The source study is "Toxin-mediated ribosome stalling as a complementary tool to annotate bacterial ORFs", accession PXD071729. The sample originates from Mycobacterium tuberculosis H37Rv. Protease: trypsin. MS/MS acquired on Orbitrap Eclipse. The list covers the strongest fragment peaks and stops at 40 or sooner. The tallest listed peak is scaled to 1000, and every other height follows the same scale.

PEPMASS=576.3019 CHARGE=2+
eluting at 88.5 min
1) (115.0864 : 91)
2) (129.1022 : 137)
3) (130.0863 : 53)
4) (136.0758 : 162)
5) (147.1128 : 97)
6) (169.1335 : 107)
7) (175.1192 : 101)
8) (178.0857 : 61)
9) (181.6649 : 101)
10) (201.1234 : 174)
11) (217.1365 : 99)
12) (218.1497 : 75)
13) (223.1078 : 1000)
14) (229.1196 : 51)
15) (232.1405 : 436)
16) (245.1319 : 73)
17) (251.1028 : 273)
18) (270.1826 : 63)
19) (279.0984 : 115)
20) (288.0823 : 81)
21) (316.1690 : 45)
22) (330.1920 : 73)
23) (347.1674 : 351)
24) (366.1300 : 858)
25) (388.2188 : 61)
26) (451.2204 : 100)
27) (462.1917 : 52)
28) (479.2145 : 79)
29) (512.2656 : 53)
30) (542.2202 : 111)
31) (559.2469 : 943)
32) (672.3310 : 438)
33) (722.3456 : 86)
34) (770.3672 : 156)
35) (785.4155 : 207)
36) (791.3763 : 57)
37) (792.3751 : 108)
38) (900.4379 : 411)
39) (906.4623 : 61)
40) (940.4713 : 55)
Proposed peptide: IMAIGGGYGPSK selected as M+1
Probability correct: 0.75
Also possible: none in contention
Measured neutral mass: 1150.589 Da (M+1 peak)
Labelled peaks: 147.1128 -> y1 +K, 388.2188 -> y4 +GPS, 722.3456 -> y8, 906.4623 -> y10 +AI, 245.1319 -> b2 +IM, 316.1690 -> b3 +A, 129.1022 -> y1-H2O, 130.0863 -> y1-NH3, 217.1365 -> a2, 136.0758 -> imm Y
Likely co-fragmented peptide: SYDILPDDGR (2+, m/z 575.77): 175.1192 -> y1, 232.1405 -> y2, 251.1028 -> b2, 347.1674 -> y3, 366.1300 -> b3, 462.1917 -> y4, 479.2145 -> b4, 559.2469 -> y5, 672.3310 -> y6, 785.4155 -> y7, 900.4379 -> y8